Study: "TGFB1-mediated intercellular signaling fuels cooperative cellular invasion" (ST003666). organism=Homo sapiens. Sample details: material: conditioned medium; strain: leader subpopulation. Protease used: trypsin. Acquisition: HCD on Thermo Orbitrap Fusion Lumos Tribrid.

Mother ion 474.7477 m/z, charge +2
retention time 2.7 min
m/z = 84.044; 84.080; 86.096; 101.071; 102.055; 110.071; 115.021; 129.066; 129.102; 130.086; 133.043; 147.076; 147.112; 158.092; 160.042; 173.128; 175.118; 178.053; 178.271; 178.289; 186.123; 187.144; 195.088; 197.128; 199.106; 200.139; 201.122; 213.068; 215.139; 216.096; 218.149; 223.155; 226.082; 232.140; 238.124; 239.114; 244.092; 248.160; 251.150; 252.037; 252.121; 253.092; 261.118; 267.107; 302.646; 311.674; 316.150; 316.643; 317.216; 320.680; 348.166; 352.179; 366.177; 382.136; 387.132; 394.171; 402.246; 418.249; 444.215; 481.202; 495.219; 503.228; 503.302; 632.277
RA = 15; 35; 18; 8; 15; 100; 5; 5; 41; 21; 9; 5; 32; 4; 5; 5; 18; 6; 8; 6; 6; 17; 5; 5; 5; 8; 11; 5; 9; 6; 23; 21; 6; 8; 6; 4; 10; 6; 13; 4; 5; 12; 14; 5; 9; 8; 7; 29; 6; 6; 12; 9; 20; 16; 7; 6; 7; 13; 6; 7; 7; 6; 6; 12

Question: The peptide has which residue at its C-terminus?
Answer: K = lysine.

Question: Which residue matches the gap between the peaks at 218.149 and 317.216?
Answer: Observed difference: 99.067. Matching residue: valine (V). Residue mass: 99.068.

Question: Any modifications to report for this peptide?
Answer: Modifications to report: none.

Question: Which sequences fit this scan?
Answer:
1) HLDHEVAK (confidence 0.99)

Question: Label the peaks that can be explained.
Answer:
110.07: Imm-H
129.10: y_1-H2O+
84.08: Imm-K-NH3
147.11: y_1+
316.64: b_5++
218.15: y_2+
223.16: a_2+
130.09: y_1-NH3+
366.18: b_3+
86.10: Imm-L/I
382.14: int DHE
102.06: Imm-E
84.04: Imm-E-H2O
251.15: b_2+
632.28: b_5+
348.17: b_3-H2O+
253.09: int DH
201.12: y_2-NH3+
200.14: y_2-H2O+
495.22: int LDHE
481.20: int DHEV
317.22: y_3+
252.12: b_4++
267.11: int HE
239.11: int HE-CO

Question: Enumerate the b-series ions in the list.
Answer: b2, b3, b4 and b5.